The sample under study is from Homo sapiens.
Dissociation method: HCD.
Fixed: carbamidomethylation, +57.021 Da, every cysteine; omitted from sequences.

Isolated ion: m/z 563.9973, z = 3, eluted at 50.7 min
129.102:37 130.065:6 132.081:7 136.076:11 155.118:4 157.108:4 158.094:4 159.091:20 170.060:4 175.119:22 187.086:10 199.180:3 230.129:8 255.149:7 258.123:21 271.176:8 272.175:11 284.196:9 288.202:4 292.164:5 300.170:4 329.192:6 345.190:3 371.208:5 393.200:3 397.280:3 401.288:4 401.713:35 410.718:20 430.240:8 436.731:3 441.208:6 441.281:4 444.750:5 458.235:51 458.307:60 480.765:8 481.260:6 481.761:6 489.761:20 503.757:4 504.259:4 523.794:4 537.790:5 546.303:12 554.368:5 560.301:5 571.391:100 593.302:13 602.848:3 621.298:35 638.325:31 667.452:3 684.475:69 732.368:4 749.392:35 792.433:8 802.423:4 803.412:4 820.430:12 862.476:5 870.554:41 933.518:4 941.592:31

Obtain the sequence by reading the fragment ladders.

With m/z 563.9973 and charge 3+, the precursor has a neutral mass of 1688.970 Da.

y series, C-terminal end first, starting from the mass of water plus a proton (19.018):
y1 175.119: +156.101 = R
y2 288.202: +113.083 = L/I
y3 401.288: +113.086 = L/I
y4 458.307: +57.019 = G
y5 571.391: +113.084 = L/I
y6 684.475: +113.084 = L/I
y7 870.554: +186.079 = W
y8 941.592: +71.038 = A
Last y ion to whole peptide (MH+): 748.39 = a stretch that the mass alone does not identify

Reading from the N-terminal end, the b series starts at a proton (1.007):
b ion 329.192: +328.185 = a stretch that the mass alone does not identify
b ion 458.235: +129.043 = E
b ion 621.298: +163.063 = Y
b ion 749.392: +128.094 = K
b ion 820.430: +71.038 = A

From these steps alone: <328.185>EYKAWLLGLLR. L = Leu or Ile.

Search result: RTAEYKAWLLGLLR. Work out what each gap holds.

- RTA: calculated 328.186, observed 328.185
Whole peptide: calculated 1688.973 Da, measured 1688.970.

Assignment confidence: 0.99
Assignments:
y1 175.12
y2 288.20
y3 401.29
y4 458.31
y5 571.39
y6 684.48
y7 870.55
y8 941.59
b3 329.19
b4 458.24
b5 621.30
b6 749.39
b7 820.43
b7²⁺ 410.72
b8²⁺ 503.76
b9²⁺ 560.30
y1-H2O 157.11
y1-NH3 158.09
y2-NH3 271.18
y4-NH3 441.28
y5-NH3 554.37
y6-NH3 667.45
b4-NH3 441.21
b6-NH3 732.37
b7-H2O 802.42
b7-H2O²⁺ 401.71
a4 430.24
a5 593.30
a7 792.43
int. AW-CO 230.13
int. AW 258.12
int. WL-CO 272.18
int. LLG 284.20
int. YK 292.16
int. WL 300.17
int. AWL 371.21
int. LLGL 397.28
Y immonium 136.08
W immonium 159.09
b8²⁺ M+1 504.26